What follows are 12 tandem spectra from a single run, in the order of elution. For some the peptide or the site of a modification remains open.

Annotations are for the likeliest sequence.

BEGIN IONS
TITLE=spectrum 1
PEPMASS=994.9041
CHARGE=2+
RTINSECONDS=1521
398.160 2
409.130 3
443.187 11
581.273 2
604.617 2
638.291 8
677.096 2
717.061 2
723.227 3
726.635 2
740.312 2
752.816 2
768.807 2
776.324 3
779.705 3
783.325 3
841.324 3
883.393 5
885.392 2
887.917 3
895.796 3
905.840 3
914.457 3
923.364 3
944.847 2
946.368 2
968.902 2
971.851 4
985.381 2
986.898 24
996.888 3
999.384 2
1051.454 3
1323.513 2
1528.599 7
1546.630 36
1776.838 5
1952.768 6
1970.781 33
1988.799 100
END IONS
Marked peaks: 581.273 = y4+; 638.291 = y5+; 883.393 = y8+; 1546.630 = y13+; 443.187 = b4+; 783.325 = b7+; 1528.599 = y13-H2O+; 1988.799 = precursor+
Possible peptides:
- QNAEPQDC[Carbamidomethyl]YTGSGENYR (prob. 90%)
Mods: carbamidomethylation on C8
Explained intensity: 55%
Bonds covered: 5 of 16

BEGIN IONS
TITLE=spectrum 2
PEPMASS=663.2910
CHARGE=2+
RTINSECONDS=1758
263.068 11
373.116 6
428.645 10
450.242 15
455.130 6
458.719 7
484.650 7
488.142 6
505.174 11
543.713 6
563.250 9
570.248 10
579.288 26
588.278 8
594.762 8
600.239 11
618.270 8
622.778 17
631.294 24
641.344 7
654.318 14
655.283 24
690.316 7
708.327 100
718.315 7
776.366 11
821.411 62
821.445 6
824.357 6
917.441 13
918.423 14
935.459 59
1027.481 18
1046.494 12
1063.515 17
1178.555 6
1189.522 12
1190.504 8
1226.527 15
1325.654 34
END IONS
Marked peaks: 450.242 = y3+; 579.288 = y4+; 708.327 = y5+; 821.411 = y6+; 935.459 = y7+; 1063.515 = y8+; 1178.555 = y9+; 263.068 = b2+; 505.174 = b4+; 690.316 = y5-H2O+; 917.441 = y7-H2O+; 918.423 = y7-NH3+; 1046.494 = y8-NH3+; 373.116 = b3-H2O+; 488.142 = b4-NH3+; 600.239 = b5-H2O+; 631.294 = precursor-CH4SO++
Possible peptides:
- M[Oxidation]DQNLEEFQR (prob. 99%)
Mods: oxidation on M1
Explained intensity: 61%
Bonds covered: 7 of 9

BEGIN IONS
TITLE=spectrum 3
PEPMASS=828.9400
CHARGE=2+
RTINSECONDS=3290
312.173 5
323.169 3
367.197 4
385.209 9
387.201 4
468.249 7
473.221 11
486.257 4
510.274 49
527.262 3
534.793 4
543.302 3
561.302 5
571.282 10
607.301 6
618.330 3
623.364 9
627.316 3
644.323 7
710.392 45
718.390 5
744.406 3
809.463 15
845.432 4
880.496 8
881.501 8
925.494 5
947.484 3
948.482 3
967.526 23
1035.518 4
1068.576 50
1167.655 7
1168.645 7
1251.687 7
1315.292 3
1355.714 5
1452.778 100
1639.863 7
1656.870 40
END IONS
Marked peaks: 312.173 = y2+; 510.274 = y4+; 623.364 = y5+; 710.392 = y6+; 809.463 = y7+; 880.496 = y8+; 967.526 = y9+; 1068.576 = y10+; 534.793 = y10++; 1167.655 = y11+; 1355.714 = y13+; 1452.778 = y14+; 947.484 = b10+; 1251.687 = y12-NH3+; 718.390 = y14-NH3++; 571.282 = b6-H2O+; 1656.870 = precursor+; 385.209 = int(PSTV); 486.257 = int(PSTVT); 881.501 = y8+ M+1; 948.482 = b10+ M+1
Possible peptides:
- GFPSTVTSAVSIPTHR (prob. 99%)
Mods: none
Explained intensity: 81%
Bonds covered: 11 of 15

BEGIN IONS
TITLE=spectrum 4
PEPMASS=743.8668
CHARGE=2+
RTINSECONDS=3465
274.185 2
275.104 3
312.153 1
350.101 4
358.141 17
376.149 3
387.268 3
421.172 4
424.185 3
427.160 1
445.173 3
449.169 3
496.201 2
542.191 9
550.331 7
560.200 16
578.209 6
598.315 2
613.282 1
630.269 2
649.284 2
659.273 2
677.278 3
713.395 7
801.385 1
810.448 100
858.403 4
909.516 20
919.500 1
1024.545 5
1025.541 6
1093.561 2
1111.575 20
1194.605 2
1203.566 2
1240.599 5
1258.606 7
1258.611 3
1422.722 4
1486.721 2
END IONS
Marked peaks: 274.185 = y2+; 387.268 = y3+; 550.331 = y4+; 713.395 = y5+; 810.448 = y6+; 909.516 = y7+; 1024.545 = y8+; 1111.575 = y9+; 1258.611 = y10+; 376.149 = b3+; 578.209 = b5+; 677.278 = b6+; 1093.561 = y9-H2O+; 1194.605 = y10-CH4SO+; 1240.599 = y10-H2O+; 312.153 = b3-CH4SO+; 358.141 = b3-H2O+; 445.173 = b4-H2O+; 560.200 = b5-H2O+; 613.282 = b6-CH4SO+; 659.273 = b6-H2O+; 649.284 = a6+; 1486.721 = precursor+; 350.101 = int(M[Oxidation]SD); 424.185 = int(PYY); 449.169 = int(VM[Oxidation]SD); 1025.541 = y8+ M+1
Possible peptides:
- EVM[Oxidation]SDVPYYIVR (prob. 99%)
Mods: oxidation on M3
Explained intensity: 85%
Bonds covered: 9 of 11

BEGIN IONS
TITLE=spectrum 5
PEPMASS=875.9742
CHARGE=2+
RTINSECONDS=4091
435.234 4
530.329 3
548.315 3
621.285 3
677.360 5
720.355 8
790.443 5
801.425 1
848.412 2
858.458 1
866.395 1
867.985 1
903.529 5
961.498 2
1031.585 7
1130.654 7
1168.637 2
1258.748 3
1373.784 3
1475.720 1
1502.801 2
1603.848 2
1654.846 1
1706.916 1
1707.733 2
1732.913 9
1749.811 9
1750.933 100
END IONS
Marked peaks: 435.234 = y3+; 548.315 = y4+; 677.360 = y5+; 790.443 = y6+; 903.529 = y7+; 1031.585 = y8+; 1130.654 = y9+; 1258.748 = y10+; 1373.784 = y11+; 621.285 = b5+; 720.355 = b6+; 848.412 = b7+; 961.498 = b8+; 1750.933 = precursor+
Possible peptides:
- FTEDKVQLLELPYR (prob. 99%)
Mods: none
Explained intensity: 81%
Bonds covered: 9 of 13

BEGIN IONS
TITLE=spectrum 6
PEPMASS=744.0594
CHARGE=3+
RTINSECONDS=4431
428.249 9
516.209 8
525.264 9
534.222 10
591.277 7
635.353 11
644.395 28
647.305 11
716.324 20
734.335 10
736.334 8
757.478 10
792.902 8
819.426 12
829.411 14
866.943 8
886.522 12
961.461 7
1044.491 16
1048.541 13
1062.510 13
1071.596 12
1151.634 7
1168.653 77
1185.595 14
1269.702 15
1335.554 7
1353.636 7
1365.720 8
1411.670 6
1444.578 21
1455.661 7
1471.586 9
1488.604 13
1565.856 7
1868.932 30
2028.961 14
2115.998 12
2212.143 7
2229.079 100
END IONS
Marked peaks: 644.395 = y6+; 757.478 = y7+; 886.522 = y8+; 1071.596 = y10+; 1168.653 = y11+; 1269.702 = y12+; 635.353 = y12++; 534.222 = b5+; 647.305 = b6+; 734.335 = b7+; 961.461 = b9+; 1062.510 = b10+; 1151.634 = y11-NH3+; 1365.720 = y13-H2O+; 1565.856 = y15-H2O+; 516.209 = b5-H2O+; 716.324 = b7-H2O+; 829.411 = b8-H2O+; 1044.491 = b10-H2O+; 1455.661 = b14-H2O+; 428.249 = int(LSLN); 525.264 = int(PGQEL)
Possible peptides:
- M[Oxidation]EGTVLSLNTPGQELPTVTVK (prob. 90%)
Mods: oxidation on M1
Explained intensity: 52%
Bonds covered: 9 of 20
Protein match: Sex hormone-binding globulin (shbg, Q2WFI5)
Protein positions: 260-280
Probably co-isolated: LSC[Carbamidomethyl]HFSQAIHLDAYSNPLR, 3+, precursor 743.70. Ions: 1048.541 = y9+; 1185.595 = y10+; 1868.932 = y16+; 2028.961 = y17+; 2115.998 = y18+

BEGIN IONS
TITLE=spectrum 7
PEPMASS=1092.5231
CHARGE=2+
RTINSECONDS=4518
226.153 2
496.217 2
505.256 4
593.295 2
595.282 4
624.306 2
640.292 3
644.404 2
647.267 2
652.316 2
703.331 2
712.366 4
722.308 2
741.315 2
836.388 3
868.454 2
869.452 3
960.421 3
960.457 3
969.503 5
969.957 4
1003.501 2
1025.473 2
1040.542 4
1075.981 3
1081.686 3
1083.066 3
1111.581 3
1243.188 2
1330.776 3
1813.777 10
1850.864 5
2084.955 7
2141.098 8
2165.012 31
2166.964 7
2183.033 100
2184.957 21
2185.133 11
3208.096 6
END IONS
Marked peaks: 712.366 = y6+; 868.454 = y8+; 969.503 = y9+; 1040.542 = y10+; 1111.581 = y11+; 1850.864 = y18+; 2084.955 = y20+; 595.282 = b5+; 652.316 = b6+; 960.457 = y19-H2O++; 722.308 = b7-NH3+
Possible peptides:
- VFSNFGSGYNAATGVFTAM[Oxidation]VK (prob. 90%)
Mods: oxidation on M19
Explained intensity: 14%
Bonds covered: 9 of 20
Protein match: C1q domain-containing protein (A0A8L0DQ54)
Protein positions: 116-136

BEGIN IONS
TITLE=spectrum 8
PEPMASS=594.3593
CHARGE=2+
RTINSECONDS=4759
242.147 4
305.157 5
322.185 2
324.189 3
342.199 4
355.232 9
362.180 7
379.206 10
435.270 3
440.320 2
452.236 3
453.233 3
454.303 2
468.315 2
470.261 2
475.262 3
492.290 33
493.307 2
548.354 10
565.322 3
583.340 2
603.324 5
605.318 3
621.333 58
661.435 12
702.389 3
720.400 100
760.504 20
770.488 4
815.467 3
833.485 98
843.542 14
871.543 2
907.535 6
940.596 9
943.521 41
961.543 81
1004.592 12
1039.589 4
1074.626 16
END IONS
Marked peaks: 322.185 = y2+; 379.206 = y3+; 492.290 = y4+; 621.333 = y5+; 720.400 = y6+; 833.485 = y7+; 961.543 = y8+; 1074.626 = y9+; 355.232 = b3+; 468.315 = b4+; 305.157 = y2-NH3+; 362.180 = y3-NH3+; 475.262 = y4-NH3+; 603.324 = y5-H2O+; 702.389 = y6-H2O+; 815.467 = y7-H2O+; 440.320 = a4+; 242.147 = int(LQ); 324.189 = int(LVE-H2O); 342.199 = int(LVE); 454.303 = int(LQLV); 470.261 = int(QLVE)
Possible peptides:
- ILQLVELGFR (prob. 99%)
Mods: none
Explained intensity: 75%
Bonds covered: 8 of 9
Probably co-isolated: LAPM[Oxidation]VIILFR, 2+, precursor 594.86. Ions: 435.270 = y3+; 548.354 = y4+; 661.435 = y5+; 760.504 = y6+; 907.535 = y7+; 1004.592 = y8+

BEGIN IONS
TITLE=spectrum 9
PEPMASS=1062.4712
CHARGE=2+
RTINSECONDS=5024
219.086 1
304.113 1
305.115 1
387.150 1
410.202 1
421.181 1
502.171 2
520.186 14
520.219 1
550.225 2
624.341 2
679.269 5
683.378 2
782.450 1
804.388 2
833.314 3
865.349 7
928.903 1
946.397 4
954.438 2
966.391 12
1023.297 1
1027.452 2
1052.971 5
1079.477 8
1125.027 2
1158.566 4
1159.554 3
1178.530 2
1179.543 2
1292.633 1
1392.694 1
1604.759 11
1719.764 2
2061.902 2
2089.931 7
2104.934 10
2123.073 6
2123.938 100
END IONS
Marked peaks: 421.181 = y3+; 550.225 = y4+; 679.269 = y5+; 865.349 = y6+; 966.391 = y7+; 1079.477 = y8+; 1178.530 = y9+; 1392.694 = y11+; 1604.759 = y13+; 1719.764 = y14+; 954.438 = y16++; 304.113 = b3+; 520.186 = b5+; 833.314 = b8+; 946.397 = b9+; 1158.566 = b11+; 387.150 = b4-H2O+; 502.171 = b5-H2O+; 1027.452 = b10-H2O+; 2123.938 = precursor+; 1179.543 = y9+ M+1
Possible peptides:
- SESTDPDTLVITWEEMDR (prob. 99%)
Mods: none
Explained intensity: 79%
Bonds covered: 13 of 17

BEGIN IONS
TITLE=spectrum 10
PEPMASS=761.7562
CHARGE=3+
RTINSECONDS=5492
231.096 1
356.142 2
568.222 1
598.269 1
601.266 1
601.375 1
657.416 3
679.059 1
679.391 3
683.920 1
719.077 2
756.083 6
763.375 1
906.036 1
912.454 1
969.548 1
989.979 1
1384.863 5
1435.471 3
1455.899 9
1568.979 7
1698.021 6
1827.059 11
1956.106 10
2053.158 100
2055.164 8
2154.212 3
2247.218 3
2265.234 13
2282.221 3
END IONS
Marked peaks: 657.416 = y11++; 1384.863 = y12+; 1455.899 = y13+; 1568.979 = y14+; 1698.021 = y15+; 1827.059 = y16+; 1956.106 = y17+; 2053.158 = y18+; 2154.212 = y19+; 231.096 = b2+; 683.920 = y12-H2O++; 969.548 = y17-H2O++; 568.222 = b5-H2O+; 756.083 = precursor-NH3+++; 356.142 = int(PEE); 598.269 = int(PEEEL)
Possible peptides:
- ETPEEELAALKLDLSTVLRR (prob. 90%)
Mods: none
Explained intensity: 79%
Bonds covered: 9 of 19
Protein match: C-type lectin domain-containing protein (LOC100301666, A0A8C7SWX8)
Protein positions: 54-73

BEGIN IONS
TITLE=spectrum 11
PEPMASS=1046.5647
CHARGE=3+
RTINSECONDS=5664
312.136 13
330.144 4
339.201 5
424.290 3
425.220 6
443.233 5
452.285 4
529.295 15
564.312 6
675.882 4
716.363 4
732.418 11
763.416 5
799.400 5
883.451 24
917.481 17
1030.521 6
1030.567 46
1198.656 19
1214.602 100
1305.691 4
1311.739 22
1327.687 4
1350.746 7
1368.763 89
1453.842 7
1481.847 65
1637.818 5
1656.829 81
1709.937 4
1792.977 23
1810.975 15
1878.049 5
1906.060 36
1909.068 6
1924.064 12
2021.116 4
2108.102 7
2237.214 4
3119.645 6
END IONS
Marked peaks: 529.295 = y5+; 883.451 = y8+; 1030.521 = y9+; 1214.602 = y11+; 1327.687 = y12+; 1656.829 = y15+; 2108.102 = y20+; 917.481 = b9+; 1030.567 = b10+; 564.312 = b11++; 1198.656 = b12+; 1311.739 = b13+; 1368.763 = b14+; 1481.847 = b15+; 1709.937 = b17+; 1810.975 = b18+; 1924.064 = b19+; 2021.116 = b20+; 1350.746 = b14-H2O+; 675.882 = b14-H2O++; 732.418 = b15-H2O++; 1792.977 = b18-H2O+; 1906.060 = b19-H2O+; 2237.214 = b22-H2O+; 1453.842 = a15+; 339.201 = int(PALG); 443.233 = int(LPMT); 452.285 = int(PALGL)
Possible peptides:
- HPPQGTVTVLPALGLPMTLPSFPEQPVGEK (prob. 90%)
Mods: none
Explained intensity: 91%
Bonds covered: 14 of 29

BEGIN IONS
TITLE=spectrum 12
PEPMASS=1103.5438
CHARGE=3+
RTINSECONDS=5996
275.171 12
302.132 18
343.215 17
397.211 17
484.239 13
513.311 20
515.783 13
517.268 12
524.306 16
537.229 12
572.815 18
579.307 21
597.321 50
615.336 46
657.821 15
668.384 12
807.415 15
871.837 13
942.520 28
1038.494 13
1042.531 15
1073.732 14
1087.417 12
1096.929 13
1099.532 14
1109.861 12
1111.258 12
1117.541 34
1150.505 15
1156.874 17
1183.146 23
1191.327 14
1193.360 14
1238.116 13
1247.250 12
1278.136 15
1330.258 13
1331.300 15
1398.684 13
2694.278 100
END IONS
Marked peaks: 343.215 = y3+; 513.311 = y5+; 942.520 = y9+; 2694.278 = y24+; 302.132 = b3+; 615.336 = b6+; 397.211 = b4-H2O+; 597.321 = b6-H2O+
Possible peptides:
- DVSLTVPDTITTWETEAFC[Carbamidomethyl]LSPQGFGLAPR (prob. 60%)

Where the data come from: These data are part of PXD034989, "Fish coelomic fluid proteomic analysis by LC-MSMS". The enzyme used for digestion was trypsin. These spectra were measured on timsTOF Pro.